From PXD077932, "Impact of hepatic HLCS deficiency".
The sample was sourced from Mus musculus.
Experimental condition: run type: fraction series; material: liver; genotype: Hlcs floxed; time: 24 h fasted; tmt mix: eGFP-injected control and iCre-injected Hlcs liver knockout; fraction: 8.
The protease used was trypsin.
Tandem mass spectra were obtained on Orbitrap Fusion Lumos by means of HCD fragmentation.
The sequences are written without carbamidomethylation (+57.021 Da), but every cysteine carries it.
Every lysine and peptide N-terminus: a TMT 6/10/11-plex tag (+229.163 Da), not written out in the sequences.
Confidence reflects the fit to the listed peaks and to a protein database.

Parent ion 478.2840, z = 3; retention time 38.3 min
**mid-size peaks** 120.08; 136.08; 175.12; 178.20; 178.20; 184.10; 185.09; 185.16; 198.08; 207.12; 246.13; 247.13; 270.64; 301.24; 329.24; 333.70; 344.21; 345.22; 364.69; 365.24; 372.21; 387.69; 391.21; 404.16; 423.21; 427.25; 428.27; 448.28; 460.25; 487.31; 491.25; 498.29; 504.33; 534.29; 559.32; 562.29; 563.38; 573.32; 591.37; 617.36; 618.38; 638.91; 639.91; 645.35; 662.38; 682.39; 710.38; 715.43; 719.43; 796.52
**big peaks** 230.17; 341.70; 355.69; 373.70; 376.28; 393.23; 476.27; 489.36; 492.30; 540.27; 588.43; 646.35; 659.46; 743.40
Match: YM(ox)PHAVLK
Match probability: 0.99
Modified residues: oxidation on M2
Calculated mass: 1431.8314 Da
Precursor error: -0.8 ppm
Explained intensity: 44%
Cleavages seen: 7 of 7
Protein match: Pre-mRNA-processing-splicing factor 8 (Prpf8, Q99PV0)
Residues: 94-101
Protein's organism: Mus musculus
Annotated peaks: 136.08 is Y immonium; 230.17 is cleaved tag; 365.24 is a1; 376.28 is y1; 387.69 is b4²⁺; 393.23 is b1; 423.21 is b5²⁺; 476.27 is b2-CH4SO; 489.36 is y2; 540.27 is b2; 573.32 is b3-CH4SO; 588.43 is y3; 659.46 is y4; 710.38 is b4-CH4SO; 796.52 is y5